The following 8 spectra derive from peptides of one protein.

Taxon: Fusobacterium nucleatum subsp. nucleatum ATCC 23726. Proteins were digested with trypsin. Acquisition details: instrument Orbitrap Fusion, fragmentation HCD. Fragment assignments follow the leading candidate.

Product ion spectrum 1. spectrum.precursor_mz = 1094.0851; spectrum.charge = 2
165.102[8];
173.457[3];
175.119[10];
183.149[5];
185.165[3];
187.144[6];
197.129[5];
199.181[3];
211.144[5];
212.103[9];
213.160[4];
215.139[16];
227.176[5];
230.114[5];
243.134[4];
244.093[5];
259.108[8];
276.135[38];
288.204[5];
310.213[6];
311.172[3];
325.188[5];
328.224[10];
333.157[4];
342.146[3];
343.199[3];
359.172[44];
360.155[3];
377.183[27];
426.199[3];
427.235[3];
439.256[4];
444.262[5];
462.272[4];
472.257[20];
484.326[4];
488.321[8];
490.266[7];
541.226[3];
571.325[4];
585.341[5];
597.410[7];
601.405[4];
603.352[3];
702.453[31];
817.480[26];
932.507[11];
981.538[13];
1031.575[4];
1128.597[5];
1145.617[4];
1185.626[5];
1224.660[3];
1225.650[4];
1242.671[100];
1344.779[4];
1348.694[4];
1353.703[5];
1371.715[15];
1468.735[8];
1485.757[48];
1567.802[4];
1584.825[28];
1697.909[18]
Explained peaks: {"175.119": "y1 +R", "288.204": "y2 +L", "488.321": "y4 +SI", "601.405": "y5 +I", "702.453": "y6 +T", "817.480": "y7 +D", "932.507": "y8 +D", "1031.575": "y9 +V", "1145.617": "y10 +N", "1242.671": "y11 +P", "1371.715": "y12 +E", "1485.757": "y13 +N", "1584.825": "y14 +V", "1697.909": "y15 +L", "276.135": "b2 +FQ", "377.183": "b3 +T", "490.266": "b4 +I", "603.352": "b5 +L", "1128.597": "y10-NH3", "1224.660": "y11-H2O", "1225.650": "y11-NH3", "1353.703": "y12-H2O", "1468.735": "y13-NH3", "1567.802": "y14-NH3", "259.108": "b2-NH3", "359.172": "b3-H2O", "360.155": "b3-NH3", "472.257": "b4-H2O", "585.341": "b5-H2O", "462.272": "a4", "185.165": "internal LV-CO", "187.144": "internal TI-CO", "197.129": "internal TI-H2O", "199.181": "internal IL-CO", "212.103": "internal PN", "213.160": "internal LV", "215.139": "internal TI", "227.176": "internal IL", "230.114": "internal QT", "244.093": "internal NE", "310.213": "internal TIL-H2O", "311.172": "internal PNV", "325.188": "internal QTI-H2O", "328.224": "internal TIL", "343.199": "internal QTI", "426.199": "internal PNVD", "541.226": "internal PNVDD"}
Peptide call: FQTILVNEPNVDDTISILR
Confidence in the match: 99%

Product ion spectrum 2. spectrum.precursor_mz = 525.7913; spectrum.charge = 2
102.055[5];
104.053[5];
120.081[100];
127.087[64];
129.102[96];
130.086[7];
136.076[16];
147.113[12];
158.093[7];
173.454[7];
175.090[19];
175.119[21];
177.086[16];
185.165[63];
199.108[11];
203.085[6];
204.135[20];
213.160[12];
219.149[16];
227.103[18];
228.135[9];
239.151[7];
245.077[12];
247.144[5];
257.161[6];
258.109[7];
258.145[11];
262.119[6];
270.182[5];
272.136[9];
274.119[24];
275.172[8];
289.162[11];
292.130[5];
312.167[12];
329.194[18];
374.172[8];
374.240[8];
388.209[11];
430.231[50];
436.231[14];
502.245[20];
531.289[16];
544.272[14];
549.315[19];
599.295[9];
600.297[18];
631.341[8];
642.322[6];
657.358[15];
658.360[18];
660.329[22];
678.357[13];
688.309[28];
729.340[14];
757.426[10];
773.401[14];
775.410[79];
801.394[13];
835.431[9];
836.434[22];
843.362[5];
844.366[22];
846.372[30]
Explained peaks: {"175.119": "y1 +R", "289.162": "y2 +N", "549.315": "y4 +FL", "678.357": "y5 +E", "775.410": "y6 +P", "388.209": "y6++", "158.093": "y1-NH3", "272.136": "y2-NH3", "374.172": "internal PEF", "102.055": "immonium E", "120.081": "immonium F"}
Peptide call: FKPEFLNR
Confidence in the match: 98%
Likely co-fragmented peptide: VIGFGAEVQK (2+, m/z 524.30): y1 147.113, b2 213.160, b3 270.182, y2 275.172, y3 374.240, y6 631.341, y8 835.431

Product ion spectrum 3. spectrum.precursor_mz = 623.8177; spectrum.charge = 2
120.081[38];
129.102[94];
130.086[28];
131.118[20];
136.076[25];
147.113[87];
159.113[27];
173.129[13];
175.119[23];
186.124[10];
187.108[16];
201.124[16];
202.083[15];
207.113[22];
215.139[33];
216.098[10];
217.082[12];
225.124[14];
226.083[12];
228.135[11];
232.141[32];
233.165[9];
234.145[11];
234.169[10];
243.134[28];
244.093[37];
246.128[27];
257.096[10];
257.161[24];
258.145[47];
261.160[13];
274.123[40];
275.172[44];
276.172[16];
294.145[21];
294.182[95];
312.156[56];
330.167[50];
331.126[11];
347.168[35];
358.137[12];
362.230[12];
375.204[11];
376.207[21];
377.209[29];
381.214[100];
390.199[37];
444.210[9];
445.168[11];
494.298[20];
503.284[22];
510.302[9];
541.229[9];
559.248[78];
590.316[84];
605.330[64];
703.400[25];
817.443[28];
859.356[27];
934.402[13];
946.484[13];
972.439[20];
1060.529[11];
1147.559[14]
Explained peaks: {"147.113": "y1 +K", "275.172": "y2 +Q", "390.199": "y3 +D", "503.284": "y4 +L", "590.316": "y5 +S", "703.400": "y6 +I", "817.443": "y7 +N", "946.484": "y8 +E", "1060.529": "y9 +N", "1147.559": "y10 +S", "187.108": "b2 +VS", "129.102": "y1-H2O", "130.086": "y1-NH3", "257.161": "y2-H2O", "258.145": "y2-NH3", "159.113": "a2", "331.126": "internal SNE", "358.137": "internal NEN", "444.210": "internal ENIS", "445.168": "internal SNEN"}
Peptide call: VSNENISLDQK
Confidence in the match: 99%
Likely co-fragmented peptide: IC(+57.02)IANDPDGDR (2+, m/z 623.28): y1 175.119, b2 274.123, y3 347.168, y5 559.248, y8 859.356, y9 972.439

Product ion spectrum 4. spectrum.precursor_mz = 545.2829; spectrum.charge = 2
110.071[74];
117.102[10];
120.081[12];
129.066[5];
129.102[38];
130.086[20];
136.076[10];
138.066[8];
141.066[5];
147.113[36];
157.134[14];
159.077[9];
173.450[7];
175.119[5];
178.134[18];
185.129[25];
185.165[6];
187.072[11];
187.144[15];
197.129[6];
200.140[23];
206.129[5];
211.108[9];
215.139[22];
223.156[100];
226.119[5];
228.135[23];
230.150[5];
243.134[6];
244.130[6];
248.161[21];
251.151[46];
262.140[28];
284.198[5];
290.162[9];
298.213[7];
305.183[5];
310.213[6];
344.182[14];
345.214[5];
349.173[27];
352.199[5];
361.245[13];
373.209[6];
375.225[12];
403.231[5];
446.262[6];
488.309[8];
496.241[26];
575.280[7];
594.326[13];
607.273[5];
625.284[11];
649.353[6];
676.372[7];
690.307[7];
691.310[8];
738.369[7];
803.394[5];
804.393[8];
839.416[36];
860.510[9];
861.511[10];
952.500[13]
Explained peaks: {"147.113": "y1 +K", "262.140": "y2 +D", "349.173": "y3 +S", "496.241": "y4 +F", "625.284": "y5 +E", "738.369": "y6 +L", "839.416": "y7 +T", "952.500": "y8 +I", "251.151": "b2 +HI", "352.199": "b3 +T", "594.326": "b5 +LE", "129.102": "y1-H2O", "130.086": "y1-NH3", "244.130": "y2-H2O", "607.273": "y5-H2O", "223.156": "a2", "187.144": "internal IT-CO", "197.129": "internal IT-H2O", "215.139": "internal IT", "243.134": "internal LE", "344.182": "internal TLE", "110.071": "immonium H", "120.081": "immonium F"}
Peptide call: HITLEFSDK
Confidence in the match: 99%
Likely co-fragmented peptide: LAVIDGDVER (2+, m/z 543.79): y1 175.119, b2 185.129, b3 284.198, y3 403.231, y5 575.280, y6 690.307, y7 803.394

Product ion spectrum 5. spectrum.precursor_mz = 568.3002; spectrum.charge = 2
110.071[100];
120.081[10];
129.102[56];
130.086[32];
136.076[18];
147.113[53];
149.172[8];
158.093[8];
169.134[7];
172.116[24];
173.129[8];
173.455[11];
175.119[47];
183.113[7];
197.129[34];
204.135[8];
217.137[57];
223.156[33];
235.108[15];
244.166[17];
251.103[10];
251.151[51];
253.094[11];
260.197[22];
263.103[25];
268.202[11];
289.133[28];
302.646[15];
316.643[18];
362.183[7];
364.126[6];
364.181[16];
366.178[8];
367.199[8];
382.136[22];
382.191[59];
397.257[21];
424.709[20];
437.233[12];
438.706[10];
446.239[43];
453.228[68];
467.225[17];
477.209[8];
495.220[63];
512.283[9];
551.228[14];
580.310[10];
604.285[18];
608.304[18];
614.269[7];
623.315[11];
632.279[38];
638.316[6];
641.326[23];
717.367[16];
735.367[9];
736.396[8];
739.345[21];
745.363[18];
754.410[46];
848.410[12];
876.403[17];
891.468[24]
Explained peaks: {"147.113": "y1 +K", "260.197": "y2 +I", "397.257": "y3 +H", "512.283": "y4 +D", "641.326": "y5 +E", "754.410": "y6 +L", "891.468": "y7 +H", "446.239": "y7++", "382.191": "b3 +MLH", "739.345": "b6 +LED", "876.403": "b7 +H", "438.706": "b7++", "129.102": "y1-H2O", "130.086": "y1-NH3", "623.315": "y5-H2O", "736.396": "y6-H2O", "437.233": "y7-H2O++", "364.181": "b3-H2O", "217.137": "a2", "848.410": "a7", "223.156": "internal LH-CO", "251.151": "internal LH", "253.094": "internal DH", "364.126": "internal EDH-H2O", "366.178": "internal DHI", "382.136": "internal EDH", "495.220": "internal HLED", "110.071": "immonium H"}
Peptide call: MLHLEDHIK
Confidence in the match: 99%

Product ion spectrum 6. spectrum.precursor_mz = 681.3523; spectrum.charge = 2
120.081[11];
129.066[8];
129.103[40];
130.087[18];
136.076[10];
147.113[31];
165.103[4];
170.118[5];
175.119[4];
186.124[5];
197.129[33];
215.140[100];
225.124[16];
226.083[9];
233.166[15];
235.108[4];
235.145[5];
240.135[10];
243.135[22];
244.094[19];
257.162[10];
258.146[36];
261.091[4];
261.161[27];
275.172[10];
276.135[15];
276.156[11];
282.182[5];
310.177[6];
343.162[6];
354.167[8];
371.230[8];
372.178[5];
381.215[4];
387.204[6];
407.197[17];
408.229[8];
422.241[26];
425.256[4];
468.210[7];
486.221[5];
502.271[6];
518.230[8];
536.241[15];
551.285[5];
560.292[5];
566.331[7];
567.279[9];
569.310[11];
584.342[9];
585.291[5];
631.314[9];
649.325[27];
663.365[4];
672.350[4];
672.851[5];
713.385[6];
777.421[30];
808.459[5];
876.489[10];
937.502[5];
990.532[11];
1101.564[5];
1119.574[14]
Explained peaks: {"147.113": "y1 +K", "276.156": "y2 +E", "407.197": "y3 +M", "536.241": "y4 +E", "649.325": "y5 +L", "777.421": "y6 +K", "876.489": "y7 +V", "990.532": "y8 +N", "1119.574": "y9 +E", "560.292": "y9++", "243.135": "b2 +EI", "372.178": "b3 +E", "486.221": "b4 +N", "585.291": "b5 +V", "713.385": "b6 +K", "129.103": "y1-H2O", "130.087": "y1-NH3", "258.146": "y2-H2O", "518.230": "y4-H2O", "631.314": "y5-H2O", "1101.564": "y9-H2O", "551.285": "y9-H2O++", "225.124": "b2-H2O", "354.167": "b3-H2O", "468.210": "b4-H2O", "567.279": "b5-H2O", "808.459": "b7-H2O", "937.502": "b8-H2O", "215.140": "a2", "672.350": "parent-H2O++", "226.083": "internal EN-H2O", "244.094": "internal EN", "261.091": "internal EM", "343.162": "internal ENV", "371.230": "internal KLE", "502.271": "internal KLEM", "672.851": "parent-H2O++ M+1"}
Peptide call: EIENVKLEMEK
Confidence in the match: 99%

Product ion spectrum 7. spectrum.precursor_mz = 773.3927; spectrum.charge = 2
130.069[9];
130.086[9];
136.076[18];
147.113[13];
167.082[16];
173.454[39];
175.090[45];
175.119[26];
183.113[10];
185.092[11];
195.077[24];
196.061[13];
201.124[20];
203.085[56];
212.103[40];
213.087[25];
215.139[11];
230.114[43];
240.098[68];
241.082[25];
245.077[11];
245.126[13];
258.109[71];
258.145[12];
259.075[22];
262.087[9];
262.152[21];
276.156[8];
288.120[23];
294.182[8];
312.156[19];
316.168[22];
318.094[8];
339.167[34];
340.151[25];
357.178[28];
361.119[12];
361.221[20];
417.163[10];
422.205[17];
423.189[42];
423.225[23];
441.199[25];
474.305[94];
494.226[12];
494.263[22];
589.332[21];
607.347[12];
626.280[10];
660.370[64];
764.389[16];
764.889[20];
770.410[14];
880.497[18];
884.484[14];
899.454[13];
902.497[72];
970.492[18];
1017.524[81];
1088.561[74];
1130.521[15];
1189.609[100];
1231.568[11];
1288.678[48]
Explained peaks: {"175.119": "y1 +R", "262.152": "y2 +S", "361.221": "y3 +V", "474.305": "y4 +I", "589.332": "y5 +D", "660.370": "y6 +A", "902.497": "y8 +EI", "1017.524": "y9 +D", "1088.561": "y10 +A", "1189.609": "y11 +T", "1288.678": "y12 +V", "258.109": "b2 +QE", "357.178": "b3 +V", "245.126": "y2-NH3", "884.484": "y8-H2O", "240.098": "b2-H2O", "241.082": "b2-NH3", "339.167": "b3-H2O", "340.151": "b3-NH3", "441.199": "b4-NH3", "626.280": "b6-H2O", "230.114": "a2", "764.389": "parent-H2O++", "183.113": "internal VT-H2O", "201.124": "internal VT", "245.077": "internal DE", "288.120": "internal TAD", "417.163": "internal TADE", "764.889": "parent-H2O++ M+1"}
Peptide call: QEVTADEIADIVSR
Confidence in the match: 99%

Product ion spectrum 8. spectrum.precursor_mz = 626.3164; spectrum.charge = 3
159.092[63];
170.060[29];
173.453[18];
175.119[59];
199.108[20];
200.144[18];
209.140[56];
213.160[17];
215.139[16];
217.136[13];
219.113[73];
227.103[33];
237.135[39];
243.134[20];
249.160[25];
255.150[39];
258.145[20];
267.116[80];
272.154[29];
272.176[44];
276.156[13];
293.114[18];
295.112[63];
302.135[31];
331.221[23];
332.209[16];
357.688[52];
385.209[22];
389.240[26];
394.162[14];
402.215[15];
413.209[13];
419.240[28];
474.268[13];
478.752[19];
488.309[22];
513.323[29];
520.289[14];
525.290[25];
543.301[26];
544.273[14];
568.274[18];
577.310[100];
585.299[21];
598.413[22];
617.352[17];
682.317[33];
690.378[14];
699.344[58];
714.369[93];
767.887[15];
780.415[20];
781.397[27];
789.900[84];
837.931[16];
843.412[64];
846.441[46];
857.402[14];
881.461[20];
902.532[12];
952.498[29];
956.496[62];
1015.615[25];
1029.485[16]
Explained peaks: {"276.156": "y2 +EK", "389.240": "y3 +L", "488.309": "y4 +V", "617.352": "y5 +E", "780.415": "y6 +Y", "881.461": "y7 +T", "952.498": "y8 +A", "585.299": "b5", "699.344": "b6 +N", "258.145": "y2-H2O", "568.274": "b5-NH3", "682.317": "b6-NH3", "857.402": "b15-NH3++"}
Peptide call: KVDNQNPEATYEVLEK
Confidence in the match: 99%
Likely co-fragmented peptide: YMLEHGTPFR (2+, m/z 625.80): y1 175.119, b2 295.112, y3 419.240, y4 520.289, y5 577.310, y6 714.369, y7 843.412, y8 956.496

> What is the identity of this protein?
Chaperone protein ClpB (clpB, Q8RHQ8).

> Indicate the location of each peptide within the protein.
VSNENISLDQK (78-88), KVDNQNPEATYEVLEK (146-161), FQTILVNEPNVDDTISILR (331-349), EIENVKLEMEK (476-486), QEVTADEIADIVSR (530-543), MLHLEDHIK (560-568), FKPEFLNR (748-755), HITLEFSDK (789-797).

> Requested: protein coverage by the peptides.
97 of 857 residues, which is 11%.